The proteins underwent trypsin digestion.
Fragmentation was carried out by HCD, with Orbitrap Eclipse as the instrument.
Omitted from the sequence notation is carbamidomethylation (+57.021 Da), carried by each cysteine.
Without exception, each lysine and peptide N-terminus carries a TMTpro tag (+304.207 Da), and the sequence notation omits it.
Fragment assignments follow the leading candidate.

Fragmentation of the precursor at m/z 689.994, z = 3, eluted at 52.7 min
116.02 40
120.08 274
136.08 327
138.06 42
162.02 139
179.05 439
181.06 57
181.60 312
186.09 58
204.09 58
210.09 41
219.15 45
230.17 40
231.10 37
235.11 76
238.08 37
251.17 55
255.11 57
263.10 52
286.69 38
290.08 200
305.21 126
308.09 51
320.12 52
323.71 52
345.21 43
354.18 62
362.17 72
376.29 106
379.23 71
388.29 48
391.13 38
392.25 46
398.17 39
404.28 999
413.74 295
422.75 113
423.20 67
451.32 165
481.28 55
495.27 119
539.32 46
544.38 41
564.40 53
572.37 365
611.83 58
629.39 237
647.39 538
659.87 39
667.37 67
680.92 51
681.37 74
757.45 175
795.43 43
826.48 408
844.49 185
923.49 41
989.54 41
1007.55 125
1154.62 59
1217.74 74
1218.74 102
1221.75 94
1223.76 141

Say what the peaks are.
immonium F: 120.08
immonium Y: 136.08
y1: 179.05
int. GQ: 186.09
int. TE: 231.10
int. DF-CO: 235.11
int. DF: 263.10
y2-H2O: 290.08
intact tag: 305.21
y2: 308.09
int. DFG: 320.12
int. PAGQ: 354.18
int. FVD: 362.17
a1: 376.29
y3-H2O: 391.13
int. SYF: 398.17
b1: 404.28
a3: 544.38
b3: 572.37
b4: 629.39
b5: 757.45
b6-H2O: 826.48
b6: 844.49
b7-H2O: 989.54
b7: 1007.55
b8: 1154.62

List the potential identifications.
VPAGQSYFVDFGSTEC
Certainty: 99%
Lower-ranked matches: none

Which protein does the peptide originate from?
Fibulin-2 (Fbln2, P37889), residues 82 to 97.

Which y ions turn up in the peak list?
y1 and y2.

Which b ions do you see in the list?
b1, b3, b4, b5, b6, b7 and b8.

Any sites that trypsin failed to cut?
Count: 0.